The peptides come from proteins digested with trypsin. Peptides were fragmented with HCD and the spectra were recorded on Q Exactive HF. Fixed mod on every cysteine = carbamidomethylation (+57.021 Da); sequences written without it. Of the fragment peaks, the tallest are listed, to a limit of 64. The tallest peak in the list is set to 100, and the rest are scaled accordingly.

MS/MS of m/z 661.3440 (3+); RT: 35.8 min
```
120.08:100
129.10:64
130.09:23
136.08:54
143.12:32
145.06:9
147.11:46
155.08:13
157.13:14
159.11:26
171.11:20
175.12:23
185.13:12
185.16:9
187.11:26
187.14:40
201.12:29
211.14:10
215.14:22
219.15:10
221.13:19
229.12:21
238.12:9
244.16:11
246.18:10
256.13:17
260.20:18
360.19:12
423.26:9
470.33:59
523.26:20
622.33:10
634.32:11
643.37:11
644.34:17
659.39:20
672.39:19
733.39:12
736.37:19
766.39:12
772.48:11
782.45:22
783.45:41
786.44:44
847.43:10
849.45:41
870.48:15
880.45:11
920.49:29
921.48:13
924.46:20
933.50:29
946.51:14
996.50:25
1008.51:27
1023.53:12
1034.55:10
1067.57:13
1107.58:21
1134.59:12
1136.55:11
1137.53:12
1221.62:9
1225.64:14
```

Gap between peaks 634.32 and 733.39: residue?
Difference 99.07, in line with valine (V) (residue mass 99.07).

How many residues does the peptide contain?
The peptide has 19 residues.

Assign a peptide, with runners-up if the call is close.
VADKYGVGGTTFNSDPLLK (near certain)

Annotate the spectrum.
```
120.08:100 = immonium F
129.10:64 = y1-H2O
130.09:23 = y1-NH3
136.08:54 = immonium Y
143.12:32 = a2
145.06:9 = n/a
147.11:46 = y1
155.08:13 = n/a
157.13:14 = n/a
159.11:26 = n/a
171.11:20 = b2
175.12:23 = n/a
185.13:12 = n/a
185.16:9 = n/a
187.11:26 = n/a
187.14:40 = y3 2+
201.12:29 = n/a
211.14:10 = n/a
215.14:22 = n/a
219.15:10 = n/a
221.13:19 = n/a
229.12:21 = n/a
238.12:9 = n/a
244.16:11 = n/a
246.18:10 = n/a
256.13:17 = n/a
260.20:18 = y2
360.19:12 = n/a
423.26:9 = n/a
470.33:59 = y4
523.26:20 = n/a
622.33:10 = n/a
634.32:11 = b6
643.37:11 = n/a
644.34:17 = n/a
659.39:20 = n/a
672.39:19 = y6
733.39:12 = b7
736.37:19 = n/a
766.39:12 = n/a
772.48:11 = n/a
782.45:22 = n/a
783.45:41 = n/a
786.44:44 = y7
847.43:10 = b9
849.45:41 = n/a
870.48:15 = n/a
880.45:11 = n/a
920.49:29 = n/a
921.48:13 = n/a
924.46:20 = n/a
933.50:29 = y8
946.51:14 = n/a
996.50:25 = n/a
1008.51:27 = n/a
1023.53:12 = n/a
1034.55:10 = y9
1067.57:13 = n/a
1107.58:21 = n/a
1134.59:12 = n/a
1136.55:11 = n/a
1137.53:12 = n/a
1221.62:9 = n/a
1225.64:14 = n/a
```

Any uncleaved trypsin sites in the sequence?
1 left uncut: after K4.